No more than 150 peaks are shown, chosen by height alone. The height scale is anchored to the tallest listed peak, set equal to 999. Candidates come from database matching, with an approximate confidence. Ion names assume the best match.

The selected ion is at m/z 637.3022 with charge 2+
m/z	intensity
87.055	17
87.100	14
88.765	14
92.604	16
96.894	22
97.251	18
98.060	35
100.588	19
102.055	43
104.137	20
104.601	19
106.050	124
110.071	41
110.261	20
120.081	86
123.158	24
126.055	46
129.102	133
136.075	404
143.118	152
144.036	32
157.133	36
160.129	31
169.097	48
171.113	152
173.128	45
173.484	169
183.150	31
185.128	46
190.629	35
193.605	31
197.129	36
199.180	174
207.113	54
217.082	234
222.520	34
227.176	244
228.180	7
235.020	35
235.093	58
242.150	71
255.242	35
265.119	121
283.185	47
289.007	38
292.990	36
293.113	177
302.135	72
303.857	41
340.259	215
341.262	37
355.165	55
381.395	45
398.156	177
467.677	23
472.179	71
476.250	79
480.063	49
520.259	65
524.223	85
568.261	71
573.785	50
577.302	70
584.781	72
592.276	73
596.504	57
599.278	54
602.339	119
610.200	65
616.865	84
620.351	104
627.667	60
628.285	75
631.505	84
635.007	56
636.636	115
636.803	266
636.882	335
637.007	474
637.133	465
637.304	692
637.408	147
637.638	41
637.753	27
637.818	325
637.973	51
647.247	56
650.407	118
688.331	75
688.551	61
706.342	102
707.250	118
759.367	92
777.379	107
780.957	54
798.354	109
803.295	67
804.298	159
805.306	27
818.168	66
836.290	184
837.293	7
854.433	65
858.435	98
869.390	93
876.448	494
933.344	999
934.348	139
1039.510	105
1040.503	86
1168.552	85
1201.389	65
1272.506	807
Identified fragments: y1 +S = 106.050; y2 +E = 235.093; y3 +Y = 398.156; y5 +AV = 568.261; y7 +TE = 798.354; y8 +A = 869.390; b2 +GL = 171.113; b3 +A = 242.150; b5 +YA = 476.250; b6 +T = 577.302; b7 +E = 706.342; b8 +A = 777.379; b9 +V = 876.448; b10 +Y = 1039.510; b11 +E = 1168.552; y2-H2O = 217.082; b7-H2O = 688.331; b8-H2O = 759.367; b9-H2O = 858.435; a2 = 143.118; parent++ = 637.304; int(ATE) = 302.135; E immonium = 102.055; Y immonium = 136.075
Top candidate: GLAYATEAVYES
Estimated probability: 0.99
Close rivals: none close
Chemical formula: C57H84N12O21 | Matched intensity: 29% | Bonds covered: 10 of 11 | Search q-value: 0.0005 | Protein's organism: Homo sapiens

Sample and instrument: Sample species: Homo sapiens. Conditions of this sample: run type: fraction series; strain: SK-N-MC expressing HLA-A*02:01; material: cells; health: Ewing sarcoma; treatment: untreated; extract: HLA class I peptides (bb7.2 immunoprecipitation); fraction: 8. Undigested sample; no protease applied. The mass spectrometer used for acquisition was Orbitrap Fusion.